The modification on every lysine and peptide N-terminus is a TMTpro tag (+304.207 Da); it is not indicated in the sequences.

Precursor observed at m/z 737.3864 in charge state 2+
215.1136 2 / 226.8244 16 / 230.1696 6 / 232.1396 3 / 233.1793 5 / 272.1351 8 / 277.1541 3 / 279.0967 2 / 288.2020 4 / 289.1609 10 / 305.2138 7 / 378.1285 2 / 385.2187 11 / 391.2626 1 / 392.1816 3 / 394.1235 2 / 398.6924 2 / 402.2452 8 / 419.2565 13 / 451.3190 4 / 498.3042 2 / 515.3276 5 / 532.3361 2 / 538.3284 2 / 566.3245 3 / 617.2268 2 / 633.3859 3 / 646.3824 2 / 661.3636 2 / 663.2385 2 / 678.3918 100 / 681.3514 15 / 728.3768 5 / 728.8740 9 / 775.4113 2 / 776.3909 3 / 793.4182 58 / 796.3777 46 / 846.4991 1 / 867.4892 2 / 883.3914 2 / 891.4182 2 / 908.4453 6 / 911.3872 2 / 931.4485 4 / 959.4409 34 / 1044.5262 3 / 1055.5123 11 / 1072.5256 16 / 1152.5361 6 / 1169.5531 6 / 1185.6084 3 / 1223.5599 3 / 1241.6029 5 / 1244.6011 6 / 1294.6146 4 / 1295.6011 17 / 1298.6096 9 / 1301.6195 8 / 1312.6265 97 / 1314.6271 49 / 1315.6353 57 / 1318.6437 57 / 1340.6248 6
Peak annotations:
678.39: y6
793.42: y7
796.38: b4
959.44: b5
1072.53: b6
681.35: b3
419.26: b1
1055.51: y9
385.22: y4-NH3
289.16: y3
728.87: precursor-NH3^2
402.25: y4
272.14: y3-NH3
305.21: cleaved tag
908.45: y8
515.33: y5
728.38: precursor-H2O^2
931.45: a5
566.32: b2
776.39: y7-NH3
232.14: y2
1185.61: b7
277.15: internal YI
1044.53: a6
392.18: internal DYI
215.11: y2-NH3
775.41: y7-H2O
661.36: y6-NH3
891.42: y8-NH3
378.13: internal FDD
394.12: internal DDY
538.33: a2
279.10: internal DY
498.30: y5-NH3
391.26: a1
What it could be:
* NFDDYILGGR | near certain
Modifications: only the fixed ones
Elemental formula: C60[13C]7H101N15[15N]2O20
Monoisotopic mass: 1472.7584 Da
Precursor error: -0.1 ppm
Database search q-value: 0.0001
Precursor neutral mass: 1472.758 Da

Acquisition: Cleaved with trypsin. Measured on Orbitrap Fusion Lumos.